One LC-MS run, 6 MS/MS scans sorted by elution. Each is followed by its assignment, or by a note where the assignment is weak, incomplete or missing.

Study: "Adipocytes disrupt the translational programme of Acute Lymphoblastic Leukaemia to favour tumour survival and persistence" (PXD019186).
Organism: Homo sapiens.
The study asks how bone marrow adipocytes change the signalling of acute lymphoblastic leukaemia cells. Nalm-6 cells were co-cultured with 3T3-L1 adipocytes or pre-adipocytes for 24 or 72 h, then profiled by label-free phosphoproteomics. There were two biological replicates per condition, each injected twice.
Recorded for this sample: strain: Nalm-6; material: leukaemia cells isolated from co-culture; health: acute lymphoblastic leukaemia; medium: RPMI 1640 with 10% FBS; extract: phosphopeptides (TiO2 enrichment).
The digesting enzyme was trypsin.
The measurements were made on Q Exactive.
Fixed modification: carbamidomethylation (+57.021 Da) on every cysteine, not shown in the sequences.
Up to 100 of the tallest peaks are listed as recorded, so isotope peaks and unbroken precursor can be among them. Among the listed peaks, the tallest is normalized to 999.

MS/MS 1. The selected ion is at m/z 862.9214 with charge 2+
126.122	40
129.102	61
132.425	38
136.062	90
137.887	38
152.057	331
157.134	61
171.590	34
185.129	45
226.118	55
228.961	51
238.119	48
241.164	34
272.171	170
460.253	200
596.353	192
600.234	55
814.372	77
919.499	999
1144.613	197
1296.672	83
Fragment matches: [(272.171, "y2+"), (596.353, "y6+"), (919.499, "y9+"), (460.253, "y9++"), (1144.613, "y11+"), (185.129, "b2+"), (157.134, "a2+"), (226.118, "int. PQ")]
Best match: ALQTS(+79.97)PQPPEGPGLPR [moderate, 75%]; else ALQT(+79.97)SPQPPEGPGLPR [very low, 15%]
Localization is not certain.
Taxon: Homo sapiens
Observed mass: 1723.828 Da

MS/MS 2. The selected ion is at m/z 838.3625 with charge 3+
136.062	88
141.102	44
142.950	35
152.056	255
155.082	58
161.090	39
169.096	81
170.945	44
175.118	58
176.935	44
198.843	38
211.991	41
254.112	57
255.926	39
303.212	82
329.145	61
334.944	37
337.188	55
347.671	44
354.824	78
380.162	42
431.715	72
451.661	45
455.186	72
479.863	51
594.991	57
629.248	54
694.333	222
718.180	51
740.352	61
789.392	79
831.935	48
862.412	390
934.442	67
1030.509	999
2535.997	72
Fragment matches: [(175.118, "y1+"), (380.162, "y6++"), (694.333, "b6+"), (347.671, "b6++"), (862.412, "b8+"), (431.715, "b8++")]
Best match: GRPYGYPAVCEEDLM(+15.99)PEDDQR [low, 60%]
Observed mass: 2512.066 Da

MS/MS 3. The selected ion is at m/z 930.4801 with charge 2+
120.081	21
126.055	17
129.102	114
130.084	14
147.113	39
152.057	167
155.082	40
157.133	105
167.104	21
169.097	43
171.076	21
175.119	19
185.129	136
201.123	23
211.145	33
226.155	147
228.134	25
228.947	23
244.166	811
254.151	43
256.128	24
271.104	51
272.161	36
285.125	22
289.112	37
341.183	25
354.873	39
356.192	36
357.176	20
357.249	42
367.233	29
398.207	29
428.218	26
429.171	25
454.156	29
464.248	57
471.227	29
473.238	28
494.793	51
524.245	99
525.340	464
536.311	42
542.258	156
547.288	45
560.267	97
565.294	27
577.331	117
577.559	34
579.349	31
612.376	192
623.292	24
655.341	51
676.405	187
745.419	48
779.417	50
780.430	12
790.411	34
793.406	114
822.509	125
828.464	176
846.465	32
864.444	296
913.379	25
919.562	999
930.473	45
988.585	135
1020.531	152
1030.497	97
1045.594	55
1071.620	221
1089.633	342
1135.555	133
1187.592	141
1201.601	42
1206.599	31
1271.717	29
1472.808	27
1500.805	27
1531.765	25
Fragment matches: [(147.113, "y1+"), (244.166, "y2+"), (357.249, "y3+"), (525.340, "y5+"), (612.376, "y6+"), (822.509, "y8+"), (919.562, "y9+"), (185.129, "b2+"), (272.161, "b3+"), (473.238, "b6+"), (560.267, "b7+"), (129.102, "y1-H2O+"), (130.084, "y1-NH3+"), (226.155, "y2-H2O+"), (988.585, "y10-H3PO4+"), (494.793, "y10-H3PO4++"), (1089.633, "y11-H3PO4+"), (254.151, "b3-H2O+"), (341.183, "b4-H2O+"), (398.207, "b5-H2O+"), (542.258, "b7-H2O+"), (655.341, "b8-H2O+"), (157.133, "a2+"), (169.097, "int. PA"), (201.123, "int. LS"), (211.145, "int. PL"), (256.128, "int. SPA"), (289.112, "int. SSGG"), (579.349, "int. PLSPAL")]
Best match: ALSSGGSITS(+79.97)PPLSPALPK [very high, 99%]
Calculated monoisotopic mass: 1858.9441 Da
Taxon: Homo sapiens
Observed mass: 1858.946 Da

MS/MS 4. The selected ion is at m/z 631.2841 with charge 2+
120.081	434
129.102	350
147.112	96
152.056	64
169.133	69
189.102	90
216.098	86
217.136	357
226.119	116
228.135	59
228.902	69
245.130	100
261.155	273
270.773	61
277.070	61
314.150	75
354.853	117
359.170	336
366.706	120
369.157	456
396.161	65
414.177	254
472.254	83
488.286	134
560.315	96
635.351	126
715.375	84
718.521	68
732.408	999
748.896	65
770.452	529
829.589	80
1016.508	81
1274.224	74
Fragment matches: -
Best match: unidentified
Observed mass: 1260.554 Da

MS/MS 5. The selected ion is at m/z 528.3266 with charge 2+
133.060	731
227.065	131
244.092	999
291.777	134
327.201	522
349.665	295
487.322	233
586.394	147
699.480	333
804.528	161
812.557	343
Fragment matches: [(487.322, "y3+"), (586.394, "y4+"), (699.480, "y5+")]
Best match: IQDIVRRR [moderate, 65%]
Observed mass: 1054.639 Da

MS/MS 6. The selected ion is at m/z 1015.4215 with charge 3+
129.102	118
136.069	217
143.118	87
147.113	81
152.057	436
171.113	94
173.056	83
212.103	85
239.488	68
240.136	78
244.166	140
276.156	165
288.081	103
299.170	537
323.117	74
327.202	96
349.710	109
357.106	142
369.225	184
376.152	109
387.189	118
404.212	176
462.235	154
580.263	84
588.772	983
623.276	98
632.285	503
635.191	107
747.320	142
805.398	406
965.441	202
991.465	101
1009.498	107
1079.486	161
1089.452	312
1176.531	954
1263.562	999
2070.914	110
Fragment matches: [(147.113, "y1+"), (276.156, "y2+"), (404.212, "y3+"), (805.398, "y7+"), (965.441, "y8+"), (1079.486, "y9+"), (1176.531, "y10+"), (588.772, "y10++"), (1263.562, "y11+"), (632.285, "y11++"), (171.113, "b2+"), (299.170, "b3+"), (462.235, "b4+"), (129.102, "y1-H2O+"), (387.189, "y3-NH3+"), (580.263, "y10-NH3++"), (623.276, "y11-H2O++"), (143.118, "a2+"), (212.103, "int. PN")]
Best match: GIQYIDLS(+79.97)S(+79.97)DSEDVVSPNCSNTVQEK [very low, 35%]; else GIQYIDLS(+79.97)SDS(+79.97)EDVVSPNCSNTVQEK [very low, 35%]; else GIQYIDLSS(+79.97)DS(+79.97)EDVVSPNCSNTVQEK [very low, 20%]
Localization is not certain.
Taxon: Homo sapiens
Observed mass: 3043.243 Da